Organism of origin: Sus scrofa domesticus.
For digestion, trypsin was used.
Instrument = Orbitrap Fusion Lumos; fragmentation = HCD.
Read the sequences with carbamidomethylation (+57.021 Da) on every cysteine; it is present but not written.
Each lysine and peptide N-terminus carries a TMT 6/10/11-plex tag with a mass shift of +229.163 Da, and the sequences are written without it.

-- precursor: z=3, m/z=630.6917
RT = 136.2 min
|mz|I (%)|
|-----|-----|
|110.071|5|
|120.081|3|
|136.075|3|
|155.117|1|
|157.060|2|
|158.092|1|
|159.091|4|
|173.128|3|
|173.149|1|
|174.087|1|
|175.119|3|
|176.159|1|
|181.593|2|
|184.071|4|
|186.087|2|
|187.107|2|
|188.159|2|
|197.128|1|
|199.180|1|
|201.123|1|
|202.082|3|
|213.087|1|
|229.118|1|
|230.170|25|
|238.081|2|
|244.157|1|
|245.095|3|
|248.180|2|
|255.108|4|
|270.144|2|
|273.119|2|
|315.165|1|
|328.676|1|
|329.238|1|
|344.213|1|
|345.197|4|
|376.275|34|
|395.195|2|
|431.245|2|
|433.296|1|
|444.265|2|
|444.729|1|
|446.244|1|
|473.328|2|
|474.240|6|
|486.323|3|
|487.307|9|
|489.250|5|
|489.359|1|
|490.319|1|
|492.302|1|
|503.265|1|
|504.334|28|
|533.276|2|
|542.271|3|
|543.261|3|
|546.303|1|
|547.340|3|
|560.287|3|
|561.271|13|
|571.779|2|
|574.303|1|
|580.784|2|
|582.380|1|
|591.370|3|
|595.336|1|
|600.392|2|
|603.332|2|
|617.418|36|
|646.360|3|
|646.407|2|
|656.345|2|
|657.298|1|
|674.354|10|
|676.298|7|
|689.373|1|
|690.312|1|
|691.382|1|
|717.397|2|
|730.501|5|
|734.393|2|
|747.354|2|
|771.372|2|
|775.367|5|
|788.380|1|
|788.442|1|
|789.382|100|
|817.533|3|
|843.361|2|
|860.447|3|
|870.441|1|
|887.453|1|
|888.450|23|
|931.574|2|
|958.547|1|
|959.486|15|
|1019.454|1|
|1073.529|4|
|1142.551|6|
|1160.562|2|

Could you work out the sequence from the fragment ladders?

The precursor, m/z 630.6917 with charge state 3+, has neutral mass 1889.053 Da.

Beginning at water plus a proton (19.018), read the y ions from the C-terminus:
y1 376.275: +357.257 = K(+229.16)
y2 504.334: +128.059 = Q
y3 617.418: +113.084 = L/I
y4 730.501: +113.083 = L/I
y5 817.533: +87.032 = S
y6 931.574: +114.041 = N
From the last y ion up to MH+: 958.49 = a stretch of undetermined residues

b ladder from the N-terminus, baseline proton = 1.007:
b1 345.197: +344.190 = D with the terminal +229.16
b2 474.240: +129.043 = E
b3 561.271: +87.031 = S
b4 674.354: +113.083 = L/I
b5 789.382: +115.028 = D
b6 888.450: +99.068 = V
b7 959.486: +71.036 = A
b8 1073.529: +114.043 = N
b9 1160.562: +87.033 = S

Assigned peptide DESLDVANSILQK, theoretical mass 1889.051 Da. Telling L from I takes more than these masses.

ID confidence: almost certain
Interpreted peaks: b5 at 789.382 | y3 at 617.418 | y1 at 376.275 | y2 at 504.334 | intact tag at 230.170 | b6 at 888.450 | b7 at 959.486 | b3 at 561.271 | b4 at 674.354 | y2-17 at 487.307 | b2 at 474.240 | b9-18 at 1142.551 | y4 at 730.501 | b1 at 345.197 | b8 at 1073.529 | internal ANS-18 at 255.108 | internal NS-18 at 184.071 | a4 at 646.360 | internal NS at 202.082 | b3-18 at 543.261 | y2-18 at 486.323 | internal SL-28 at 173.128 | y5 at 817.533 | internal AN at 186.087 | b5-18 at 771.372 | b4-18 at 656.345 | b9 at 1160.562 | y6 at 931.574 | internal ANS at 273.119 | a3 at 533.276 | y3-17 at 600.392 | internal LD at 229.118 | a2 at 446.244 | internal SL at 201.123 | internal NSI at 315.165 | b6-18 at 870.441 | internal NS-28 at 174.087 | y2-17^2 at 244.157 | internal AN-28 at 158.092